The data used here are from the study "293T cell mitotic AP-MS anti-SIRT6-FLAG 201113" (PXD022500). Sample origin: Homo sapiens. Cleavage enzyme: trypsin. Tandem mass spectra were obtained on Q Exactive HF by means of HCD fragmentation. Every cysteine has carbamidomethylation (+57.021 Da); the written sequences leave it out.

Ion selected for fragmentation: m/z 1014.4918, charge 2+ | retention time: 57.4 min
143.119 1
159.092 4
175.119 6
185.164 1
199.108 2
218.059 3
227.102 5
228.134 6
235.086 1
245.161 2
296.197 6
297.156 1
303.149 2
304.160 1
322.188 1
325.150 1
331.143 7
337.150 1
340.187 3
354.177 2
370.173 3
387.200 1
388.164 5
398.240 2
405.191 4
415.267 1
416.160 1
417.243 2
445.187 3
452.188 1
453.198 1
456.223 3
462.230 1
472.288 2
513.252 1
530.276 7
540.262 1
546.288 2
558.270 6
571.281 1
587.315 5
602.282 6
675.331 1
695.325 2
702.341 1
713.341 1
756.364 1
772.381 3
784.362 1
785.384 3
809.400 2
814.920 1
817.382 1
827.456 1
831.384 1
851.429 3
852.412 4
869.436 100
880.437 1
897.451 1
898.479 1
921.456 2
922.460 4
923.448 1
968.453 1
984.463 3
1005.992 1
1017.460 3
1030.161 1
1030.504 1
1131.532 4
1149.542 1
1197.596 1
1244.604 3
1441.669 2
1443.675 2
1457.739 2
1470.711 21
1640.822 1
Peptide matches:
* [Acetyl]-GKCGLPEIFDPPEELER - toss-up
* GK[Acetyl]CGLPEIFDPPEELER - long shot
Peaks accounted for under the best match: y1 = 175.119 | y2 = 304.160 | y3 = 417.243 | y4 = 546.288 | y5 = 675.331 | y6 = 772.381 | y7 = 869.436 | y8 = 984.463 | y9 = 1131.532 | y10 = 1244.604 | y12 = 1470.711 | y14 = 1640.822 | b2 = 228.134 | b3 = 388.164 | b4 = 445.187 | b5 = 558.270 | b7 = 784.362 | b8 = 897.451 | y7-H2O = 851.429 | y7-NH3 = 852.412 | b5-H2O = 540.262 | a5 = 530.276 | internal PE-CO = 199.108 | internal CG = 218.059 | internal PE = 227.102 | internal CGL = 331.143 | internal LPE = 340.187 | internal PPEE = 453.198 | internal PEIFD = 602.282 | internal PPEELE = 695.325